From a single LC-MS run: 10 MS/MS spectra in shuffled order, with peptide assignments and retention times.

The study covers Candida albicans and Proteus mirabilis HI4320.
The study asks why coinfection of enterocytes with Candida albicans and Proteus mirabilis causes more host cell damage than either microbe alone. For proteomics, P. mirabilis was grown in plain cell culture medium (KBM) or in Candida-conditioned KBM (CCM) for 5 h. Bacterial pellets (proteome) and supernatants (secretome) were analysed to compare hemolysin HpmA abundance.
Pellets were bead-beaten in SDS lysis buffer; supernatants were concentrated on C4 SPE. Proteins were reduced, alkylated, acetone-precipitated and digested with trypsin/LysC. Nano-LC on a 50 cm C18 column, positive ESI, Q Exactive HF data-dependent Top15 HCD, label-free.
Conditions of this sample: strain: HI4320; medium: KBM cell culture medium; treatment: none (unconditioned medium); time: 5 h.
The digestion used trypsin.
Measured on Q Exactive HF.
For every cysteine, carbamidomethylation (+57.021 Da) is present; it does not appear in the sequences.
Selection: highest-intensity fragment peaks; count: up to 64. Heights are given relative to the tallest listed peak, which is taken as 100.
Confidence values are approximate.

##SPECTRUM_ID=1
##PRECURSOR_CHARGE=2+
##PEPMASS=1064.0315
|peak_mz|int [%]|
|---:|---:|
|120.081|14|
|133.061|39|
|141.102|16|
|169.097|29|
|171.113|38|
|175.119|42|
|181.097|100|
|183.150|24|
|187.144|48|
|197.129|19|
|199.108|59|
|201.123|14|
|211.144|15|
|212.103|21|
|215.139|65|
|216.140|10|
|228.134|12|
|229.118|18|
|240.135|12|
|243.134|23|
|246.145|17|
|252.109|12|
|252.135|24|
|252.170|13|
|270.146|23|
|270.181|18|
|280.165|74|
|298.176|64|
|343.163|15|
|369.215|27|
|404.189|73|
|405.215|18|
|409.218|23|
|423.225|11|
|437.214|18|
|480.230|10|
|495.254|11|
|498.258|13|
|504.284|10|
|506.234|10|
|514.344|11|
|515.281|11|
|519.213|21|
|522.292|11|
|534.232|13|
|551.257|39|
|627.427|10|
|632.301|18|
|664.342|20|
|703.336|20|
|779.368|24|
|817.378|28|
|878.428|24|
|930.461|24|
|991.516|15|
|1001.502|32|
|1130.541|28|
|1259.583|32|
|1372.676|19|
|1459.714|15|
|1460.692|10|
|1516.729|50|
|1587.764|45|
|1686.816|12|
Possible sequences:
#1 EIPTVAGSLEEALNALDNDR, 99%
Assignments:
175.119,y1
404.189,y3
519.213,y4
632.301,y5
703.336,y6
817.378,y7
930.461,y8
1001.502,y9
1130.541,y10
1259.583,y11
1372.676,y12
1459.714,y13
1516.729,y14
1587.764,y15
1686.816,y16
243.134,b2
423.225,b4-18
522.292,b5-18
215.139,a2
228.134,int VAG
280.165,int PTV-18
298.176,int PTV
343.163,int LDN
369.215,int PTVA
RT: 168.7 min

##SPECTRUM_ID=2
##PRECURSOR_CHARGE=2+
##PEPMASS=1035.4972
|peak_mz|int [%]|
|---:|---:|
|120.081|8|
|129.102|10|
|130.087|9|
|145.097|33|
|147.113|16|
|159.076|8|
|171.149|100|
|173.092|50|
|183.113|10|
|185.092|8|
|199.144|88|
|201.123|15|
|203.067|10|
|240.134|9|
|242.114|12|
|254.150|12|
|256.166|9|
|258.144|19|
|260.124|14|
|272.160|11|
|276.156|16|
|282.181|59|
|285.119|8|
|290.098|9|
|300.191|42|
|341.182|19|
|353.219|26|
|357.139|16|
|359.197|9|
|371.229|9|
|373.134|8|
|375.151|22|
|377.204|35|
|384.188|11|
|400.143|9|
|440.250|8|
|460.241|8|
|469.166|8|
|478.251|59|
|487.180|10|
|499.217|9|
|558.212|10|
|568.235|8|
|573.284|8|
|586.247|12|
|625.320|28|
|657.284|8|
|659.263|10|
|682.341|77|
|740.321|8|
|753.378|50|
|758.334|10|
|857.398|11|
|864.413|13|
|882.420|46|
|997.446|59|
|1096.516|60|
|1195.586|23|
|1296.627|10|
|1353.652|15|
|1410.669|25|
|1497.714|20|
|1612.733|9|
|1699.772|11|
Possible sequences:
#1 VVTASDSGGTVVDEAGFTTEK, 99%
Assignments:
147.113,y1
276.156,y2
377.204,y3
478.251,y4
625.320,y5
682.341,y6
753.378,y7
882.420,y8
997.446,y9
1096.516,y10
1195.586,y11
1296.627,y12
1353.652,y13
1410.669,y14
1497.714,y15
1612.733,y16
1699.772,y17
199.144,b2
300.191,b3
371.229,b4
573.284,b6
129.102,y1-18
130.087,y1-17
258.144,y2-18
460.241,y4-18
864.413,y8-18
282.181,b3-18
353.219,b4-18
440.250,b5-18
857.398,b10-18
171.149,a2
145.097,int TA-28
159.076,int AS
173.092,int TA
183.113,int VT-18
201.123,int VT
203.067,int SD
242.114,int TAS-18
254.150,int VTA-18
260.124,int TAS
272.160,int VTA
290.098,int SDS
373.134,int DEAG
375.151,int TASD
120.081,F immonium
RT: 65.5 min

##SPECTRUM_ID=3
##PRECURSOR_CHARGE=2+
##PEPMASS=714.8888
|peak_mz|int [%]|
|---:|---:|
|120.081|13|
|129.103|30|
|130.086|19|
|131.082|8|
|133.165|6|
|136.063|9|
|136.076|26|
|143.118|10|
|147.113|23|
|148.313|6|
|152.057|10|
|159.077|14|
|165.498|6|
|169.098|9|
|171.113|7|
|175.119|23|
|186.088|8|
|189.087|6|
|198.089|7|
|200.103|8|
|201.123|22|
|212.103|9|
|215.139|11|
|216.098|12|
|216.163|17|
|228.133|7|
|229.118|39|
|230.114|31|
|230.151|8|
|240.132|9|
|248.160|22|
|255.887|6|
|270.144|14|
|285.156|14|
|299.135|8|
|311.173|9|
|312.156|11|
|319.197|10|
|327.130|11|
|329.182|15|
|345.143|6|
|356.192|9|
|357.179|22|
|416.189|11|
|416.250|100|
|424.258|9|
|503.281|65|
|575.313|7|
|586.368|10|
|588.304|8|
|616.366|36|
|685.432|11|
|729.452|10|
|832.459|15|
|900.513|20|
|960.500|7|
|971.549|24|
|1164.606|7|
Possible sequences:
#1 LDTQAGNIISPATK, 99%
Assignments:
147.113,y1
248.160,y2
319.197,y3
416.250,y4
503.281,y5
616.366,y6
729.452,y7
900.513,y9
971.549,y10
229.118,b2
129.103,y1-18
130.086,y1-17
230.151,y2-18
312.156,b3-18
201.123,a2
169.098,int PA
200.103,int QA
212.103,int TQ-18
228.133,int NI
230.114,int TQ
270.144,int PAT
285.156,int GNI
356.192,int AGNI
357.179,int SPAT
RT: 52.4 min

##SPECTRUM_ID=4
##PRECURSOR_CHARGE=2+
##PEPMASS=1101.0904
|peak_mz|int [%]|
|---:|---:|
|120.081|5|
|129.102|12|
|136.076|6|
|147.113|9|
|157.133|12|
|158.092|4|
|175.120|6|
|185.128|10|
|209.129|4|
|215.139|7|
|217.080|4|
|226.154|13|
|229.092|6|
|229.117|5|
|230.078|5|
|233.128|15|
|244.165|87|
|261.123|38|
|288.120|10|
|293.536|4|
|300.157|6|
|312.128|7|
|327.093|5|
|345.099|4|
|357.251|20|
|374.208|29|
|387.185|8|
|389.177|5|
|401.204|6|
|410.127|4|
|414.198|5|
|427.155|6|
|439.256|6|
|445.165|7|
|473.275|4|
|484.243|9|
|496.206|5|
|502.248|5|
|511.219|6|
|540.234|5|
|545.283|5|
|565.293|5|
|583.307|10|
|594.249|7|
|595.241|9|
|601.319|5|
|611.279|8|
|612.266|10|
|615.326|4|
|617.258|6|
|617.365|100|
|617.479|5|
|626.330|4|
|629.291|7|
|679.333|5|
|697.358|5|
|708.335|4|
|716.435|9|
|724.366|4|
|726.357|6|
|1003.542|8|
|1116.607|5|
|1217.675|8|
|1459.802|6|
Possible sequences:
#1 ALDNNTLEITLSEAVPYLPK, 99%
Assignments:
147.113,y1
244.165,y2
357.251,y3
617.365,y5
716.435,y6
1003.542,y9
1217.675,y11
1459.802,y13
185.128,b2
300.157,b3
414.198,b4
629.291,b6
129.102,y1-18
226.154,y2-18
511.219,b5-17
611.279,b6-18
612.266,b6-17
724.366,b7-18
157.133,a2
215.139,int TL
217.080,int SE
229.092,int NN
229.117,int LD
230.078,int DN
233.128,int PY-28
261.123,int PY
288.120,int SEA
374.208,int PYL
387.185,int SEAV
401.204,int LSEA
445.165,int DNNT
473.275,int VPYL
136.076,Y immonium
RT: 165.6 min

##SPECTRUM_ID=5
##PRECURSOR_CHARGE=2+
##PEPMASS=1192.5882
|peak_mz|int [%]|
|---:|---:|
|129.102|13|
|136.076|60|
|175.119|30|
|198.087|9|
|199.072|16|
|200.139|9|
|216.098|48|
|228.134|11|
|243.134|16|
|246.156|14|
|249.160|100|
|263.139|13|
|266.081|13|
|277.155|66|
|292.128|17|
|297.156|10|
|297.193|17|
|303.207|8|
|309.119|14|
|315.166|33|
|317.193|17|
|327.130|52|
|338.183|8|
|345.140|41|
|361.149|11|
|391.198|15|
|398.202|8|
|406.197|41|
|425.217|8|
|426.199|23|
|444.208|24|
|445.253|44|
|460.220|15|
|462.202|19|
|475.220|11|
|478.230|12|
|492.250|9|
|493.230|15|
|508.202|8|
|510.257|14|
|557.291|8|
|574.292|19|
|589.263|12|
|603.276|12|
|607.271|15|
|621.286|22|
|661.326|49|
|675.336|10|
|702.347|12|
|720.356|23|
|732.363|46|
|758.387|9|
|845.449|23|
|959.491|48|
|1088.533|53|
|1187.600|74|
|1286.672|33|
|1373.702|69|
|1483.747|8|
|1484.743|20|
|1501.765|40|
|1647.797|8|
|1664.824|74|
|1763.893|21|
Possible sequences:
#1 YIESQVYQSVVENLASEQAAR, 99%
Assignments:
175.119,y1
246.156,y2
317.193,y3
445.253,y4
574.292,y5
661.326,y6
732.363,y7
845.449,y8
959.491,y9
1088.533,y10
1187.600,y11
1286.672,y12
1373.702,y13
1501.765,y14
1664.824,y15
1763.893,y16
277.155,b2
406.197,b3
493.230,b4
621.286,b5
720.356,b6
1483.747,y14-18
1484.743,y14-17
1647.797,y15-17
475.220,b4-18
603.276,b5-18
702.347,b6-18
249.160,a2
198.087,int SQ-18
200.139,int QV-28
216.098,int SQ
228.134,int QV
243.134,int IE
263.139,int VY
292.128,int YQ
297.156,int SQV-18
315.166,int SQV
327.130,int ESQ-18
345.140,int ESQ
391.198,int QVY
444.208,int ESQV
478.230,int SQVY
136.076,Y immonium
RT: 147.7 min

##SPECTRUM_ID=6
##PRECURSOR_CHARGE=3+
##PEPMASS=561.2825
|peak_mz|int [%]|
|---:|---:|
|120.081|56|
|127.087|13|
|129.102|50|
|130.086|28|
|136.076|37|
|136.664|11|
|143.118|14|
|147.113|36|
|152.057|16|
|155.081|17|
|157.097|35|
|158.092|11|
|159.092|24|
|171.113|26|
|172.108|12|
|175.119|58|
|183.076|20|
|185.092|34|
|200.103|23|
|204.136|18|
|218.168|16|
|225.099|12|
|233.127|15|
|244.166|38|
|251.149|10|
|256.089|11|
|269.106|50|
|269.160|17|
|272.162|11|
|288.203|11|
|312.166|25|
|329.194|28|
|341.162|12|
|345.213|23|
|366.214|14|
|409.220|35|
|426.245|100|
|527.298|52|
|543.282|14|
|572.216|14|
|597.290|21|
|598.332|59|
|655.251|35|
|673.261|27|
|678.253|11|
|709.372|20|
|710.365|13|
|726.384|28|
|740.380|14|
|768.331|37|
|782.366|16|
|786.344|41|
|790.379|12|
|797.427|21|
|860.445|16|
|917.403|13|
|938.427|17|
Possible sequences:
#1 MHSTDTIVAQATPPGR, 99%
Assignments:
175.119,y1
329.194,y3
426.245,y4
527.298,y5
598.332,y6
726.384,y7
797.427,y8
269.106,b2
572.216,b5
673.261,b6
786.344,b7
158.092,y1-17
312.166,y3-17
409.220,y4-17
709.372,y7-17
655.251,b6-18
768.331,b7-18
938.427,b9-18
127.087,int PG-28
143.118,int VA-28
155.081,int PG
171.113,int VA
172.108,int AQ-28
200.103,int AQ
225.099,int HS
RT: 37.0 min

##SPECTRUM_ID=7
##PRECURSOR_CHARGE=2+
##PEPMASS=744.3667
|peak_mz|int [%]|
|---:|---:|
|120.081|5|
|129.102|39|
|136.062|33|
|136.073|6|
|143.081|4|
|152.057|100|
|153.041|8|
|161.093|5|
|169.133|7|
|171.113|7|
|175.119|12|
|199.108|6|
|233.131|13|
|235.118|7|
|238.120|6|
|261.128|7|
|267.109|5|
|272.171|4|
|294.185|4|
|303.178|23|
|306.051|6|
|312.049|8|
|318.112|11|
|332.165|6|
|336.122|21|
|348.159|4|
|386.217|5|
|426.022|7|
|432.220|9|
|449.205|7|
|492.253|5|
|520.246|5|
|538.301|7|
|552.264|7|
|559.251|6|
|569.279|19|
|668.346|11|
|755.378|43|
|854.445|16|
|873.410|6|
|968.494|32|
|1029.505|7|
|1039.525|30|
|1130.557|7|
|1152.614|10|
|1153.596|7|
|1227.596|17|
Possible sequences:
#1 TSM[Oxidation]LANVSVHEQR, 99%
Assignments:
175.119,y1
303.178,y2
432.220,y3
569.279,y4
668.346,y5
755.378,y6
854.445,y7
968.494,y8
1039.525,y9
1152.614,y10
336.122,b3
449.205,b4
520.246,b5
318.112,b3-18
161.093,a2
233.131,int M[Oxidation]L-28
261.128,int M[Oxidation]L
267.109,int HE
332.165,int M[Oxidation]LA
348.159,int SM[Oxidation]L
RT: 26.2 min

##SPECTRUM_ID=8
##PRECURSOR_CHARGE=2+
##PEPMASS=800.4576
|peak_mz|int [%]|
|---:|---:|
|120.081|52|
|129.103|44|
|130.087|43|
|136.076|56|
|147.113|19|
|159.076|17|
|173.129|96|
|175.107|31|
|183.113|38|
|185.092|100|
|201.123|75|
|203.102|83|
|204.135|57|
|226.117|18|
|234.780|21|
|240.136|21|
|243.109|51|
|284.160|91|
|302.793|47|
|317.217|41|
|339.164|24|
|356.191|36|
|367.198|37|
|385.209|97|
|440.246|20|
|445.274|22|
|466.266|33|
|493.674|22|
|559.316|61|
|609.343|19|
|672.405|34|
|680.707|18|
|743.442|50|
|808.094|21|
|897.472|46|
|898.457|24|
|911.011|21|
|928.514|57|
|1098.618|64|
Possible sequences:
#1 TTVTVGLGQALNQLGK, 99%
Assignments:
147.113,y1
204.135,y2
317.217,y3
445.274,y4
743.442,y7
1098.618,y11
203.102,b2
559.316,b6
672.405,b7
928.514,b10
129.103,y1-18
130.087,y1-17
185.092,b2-18
284.160,b3-18
385.209,b4-18
175.107,a2
173.129,int TV-28
183.113,int TV-18
201.123,int TV
243.109,int NQ
356.191,int LNQ
RT: 117.8 min

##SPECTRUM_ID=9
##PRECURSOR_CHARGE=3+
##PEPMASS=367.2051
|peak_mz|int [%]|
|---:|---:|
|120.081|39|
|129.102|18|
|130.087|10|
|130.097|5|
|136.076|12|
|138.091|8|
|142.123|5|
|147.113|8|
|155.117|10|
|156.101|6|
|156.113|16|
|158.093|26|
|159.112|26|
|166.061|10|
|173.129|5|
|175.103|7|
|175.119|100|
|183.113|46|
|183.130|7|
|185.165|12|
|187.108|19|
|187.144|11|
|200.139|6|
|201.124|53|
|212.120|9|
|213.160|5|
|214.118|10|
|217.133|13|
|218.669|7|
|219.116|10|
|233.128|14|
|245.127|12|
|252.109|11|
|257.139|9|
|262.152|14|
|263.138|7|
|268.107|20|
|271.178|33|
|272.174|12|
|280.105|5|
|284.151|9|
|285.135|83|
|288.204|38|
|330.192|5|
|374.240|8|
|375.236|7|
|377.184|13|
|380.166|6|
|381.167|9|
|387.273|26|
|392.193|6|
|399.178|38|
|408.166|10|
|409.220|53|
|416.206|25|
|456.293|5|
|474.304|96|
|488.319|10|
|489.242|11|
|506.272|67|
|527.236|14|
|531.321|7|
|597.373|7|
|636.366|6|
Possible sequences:
#1 FHNQVSVLR, 99%
Assignments:
175.119,y1
288.204,y2
387.273,y3
474.304,y4
285.135,b2
399.178,b3
527.236,b4
158.093,y1-17
271.178,y2-17
456.293,y4-18
381.167,b3-18
257.139,a2
159.112,int VS-28
185.165,int VL-28
187.108,int VS
213.160,int VL
252.109,int HN
380.166,int HNQ
120.081,F immonium
RT: 27.5 min

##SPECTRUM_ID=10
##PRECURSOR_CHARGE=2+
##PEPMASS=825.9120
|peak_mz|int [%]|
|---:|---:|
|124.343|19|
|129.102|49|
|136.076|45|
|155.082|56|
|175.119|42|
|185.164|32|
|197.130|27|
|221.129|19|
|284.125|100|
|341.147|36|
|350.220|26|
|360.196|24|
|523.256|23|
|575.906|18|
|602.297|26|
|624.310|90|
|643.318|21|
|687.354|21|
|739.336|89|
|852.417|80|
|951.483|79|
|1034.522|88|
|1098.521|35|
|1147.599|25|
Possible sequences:
#1 VGPGELM[Oxidation]VIDTYQGR, 99%
Assignments:
175.119,y1
360.196,y3
523.256,y4
624.310,y5
739.336,y6
852.417,y7
951.483,y8
1098.521,y9
1034.522,y9-64
1147.599,y10-64
129.102,a2
155.082,int GP
284.125,int PGE
136.076,Y immonium
RT: 86.4 min